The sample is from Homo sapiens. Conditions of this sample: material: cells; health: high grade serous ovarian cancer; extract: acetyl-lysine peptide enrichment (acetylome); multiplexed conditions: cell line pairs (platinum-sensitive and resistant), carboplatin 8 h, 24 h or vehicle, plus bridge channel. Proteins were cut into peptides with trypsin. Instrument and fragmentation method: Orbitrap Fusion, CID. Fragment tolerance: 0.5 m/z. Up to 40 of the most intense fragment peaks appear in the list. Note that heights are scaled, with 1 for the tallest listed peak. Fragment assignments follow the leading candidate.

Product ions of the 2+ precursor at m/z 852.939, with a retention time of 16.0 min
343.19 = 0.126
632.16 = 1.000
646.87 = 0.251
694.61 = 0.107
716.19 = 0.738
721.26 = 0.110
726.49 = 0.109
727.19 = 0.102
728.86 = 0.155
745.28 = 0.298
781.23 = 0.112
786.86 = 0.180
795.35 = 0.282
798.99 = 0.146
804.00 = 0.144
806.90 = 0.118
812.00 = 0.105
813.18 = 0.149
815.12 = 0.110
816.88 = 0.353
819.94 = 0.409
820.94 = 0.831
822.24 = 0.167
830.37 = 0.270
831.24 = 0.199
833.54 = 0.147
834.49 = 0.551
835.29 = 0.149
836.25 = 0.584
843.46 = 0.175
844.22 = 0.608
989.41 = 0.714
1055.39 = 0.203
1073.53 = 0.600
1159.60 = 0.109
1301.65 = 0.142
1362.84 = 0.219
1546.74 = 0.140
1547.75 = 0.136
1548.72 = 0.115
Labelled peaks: 632.16 is b4 | 716.19 is y7 | 989.41 is b7 | 844.22 is precursor-H2O++ | 1073.53 is y10 | 1055.39 is y10-H2O | 1301.65 is b10 | 343.19 is b1 | 1159.60 is b8
First choice: (tmt)-LSSDQNDK(ac)AASAAR 0.99
Calculated mass: 1703.8641 Da
Bonds covered: 5 of 13
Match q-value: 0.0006
From protein: Lamin-B2 (LMNB2, Q03252)
Protein positions: 291-304